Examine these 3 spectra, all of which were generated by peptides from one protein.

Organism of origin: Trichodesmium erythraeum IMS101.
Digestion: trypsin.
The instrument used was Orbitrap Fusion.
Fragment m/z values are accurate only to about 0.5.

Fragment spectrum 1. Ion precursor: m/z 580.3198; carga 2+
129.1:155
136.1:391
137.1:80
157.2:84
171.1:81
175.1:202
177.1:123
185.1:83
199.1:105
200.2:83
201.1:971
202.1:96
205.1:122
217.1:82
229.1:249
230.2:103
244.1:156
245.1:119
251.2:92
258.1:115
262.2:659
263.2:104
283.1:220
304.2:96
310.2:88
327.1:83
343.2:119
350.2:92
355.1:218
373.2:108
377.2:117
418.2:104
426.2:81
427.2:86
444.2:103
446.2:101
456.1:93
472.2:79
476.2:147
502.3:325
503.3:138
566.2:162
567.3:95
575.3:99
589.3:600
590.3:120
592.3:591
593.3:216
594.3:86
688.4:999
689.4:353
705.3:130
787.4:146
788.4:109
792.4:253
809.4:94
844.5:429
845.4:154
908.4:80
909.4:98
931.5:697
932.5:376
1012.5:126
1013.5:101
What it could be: {"DLSGVVLVDSR": 0.99}
Matched peaks: {"y1-H2O": 157.2, "y1": 175.1, "a2": 201.1, "b2": 229.1, "y2-H2O": 244.1, "y2": 262.2, "b4-H2O": 355.1, "b4": 373.2, "y3": 377.2, "b5": 472.2, "y4": 476.2, "y5": 589.3, "y5 iso1": 590.3, "y6": 688.4, "y6 iso1": 689.4, "y7": 787.4, "y8": 844.5, "y8 iso1": 845.4, "y9": 931.5, "y9 iso1": 932.5}

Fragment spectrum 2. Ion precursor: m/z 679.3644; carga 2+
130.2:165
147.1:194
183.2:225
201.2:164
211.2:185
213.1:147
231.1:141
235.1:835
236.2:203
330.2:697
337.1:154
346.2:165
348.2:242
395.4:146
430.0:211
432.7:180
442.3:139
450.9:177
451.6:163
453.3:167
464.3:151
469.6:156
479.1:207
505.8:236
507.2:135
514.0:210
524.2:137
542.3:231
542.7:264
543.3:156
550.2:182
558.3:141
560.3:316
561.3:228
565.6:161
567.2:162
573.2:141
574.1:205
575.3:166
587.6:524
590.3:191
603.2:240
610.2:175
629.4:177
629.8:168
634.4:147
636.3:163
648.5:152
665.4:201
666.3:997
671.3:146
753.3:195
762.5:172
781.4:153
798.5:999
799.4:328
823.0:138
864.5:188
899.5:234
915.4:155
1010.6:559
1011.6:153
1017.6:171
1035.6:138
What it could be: {"HPLPDPNQLAQK": 0.99}
Matched peaks: {"y1": 147.1, "b2": 235.1, "b3-H2O": 330.2, "y3": 346.2, "b3": 348.2, "y4-NH3": 442.3, "y9(2+)": 505.8, "b5-H2O": 542.3, "b5": 560.3, "b7-H2O": 753.3, "y7-NH3": 781.4, "y7": 798.5, "y7 iso1": 799.4, "b8": 899.5, "y9": 1010.6, "y9 iso1": 1011.6}

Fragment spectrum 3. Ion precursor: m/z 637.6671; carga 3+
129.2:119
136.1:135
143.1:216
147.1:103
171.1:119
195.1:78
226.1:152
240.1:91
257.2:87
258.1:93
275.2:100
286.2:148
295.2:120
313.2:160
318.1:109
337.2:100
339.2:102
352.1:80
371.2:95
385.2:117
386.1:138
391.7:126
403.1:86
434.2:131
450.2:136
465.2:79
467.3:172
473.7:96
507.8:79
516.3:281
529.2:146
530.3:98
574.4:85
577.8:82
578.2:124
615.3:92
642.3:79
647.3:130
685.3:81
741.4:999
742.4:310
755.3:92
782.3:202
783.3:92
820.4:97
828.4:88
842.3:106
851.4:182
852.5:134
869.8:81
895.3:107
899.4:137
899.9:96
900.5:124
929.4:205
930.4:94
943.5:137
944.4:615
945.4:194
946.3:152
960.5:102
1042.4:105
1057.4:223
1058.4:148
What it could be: {"IPTQNHGFFQPQIQQK": 0.99}
Matched peaks: {"y1": 147.1, "y2-H2O": 257.2, "y2-NH3": 258.1, "y2": 275.2, "y6(2+)": 371.2, "y3-H2O": 385.2, "y3": 403.1, "y4": 516.3, "y6": 741.4, "y6 iso1": 742.4, "y14(2+) or y7-H2O": 851.4, "b8": 895.3, "y15(2+)": 899.4, "b9": 1042.4}

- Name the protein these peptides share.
  3-mercaptopyruvate sulfurtransferase (Tery_0556, Q118S0).

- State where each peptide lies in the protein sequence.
  HPLPDPNQLAQK (71-82), IPTQNHGFFQPQIQQK (141-156), DLSGVVLVDSR (169-179).

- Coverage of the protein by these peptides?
  14% coverage, from 39 of 276 residues.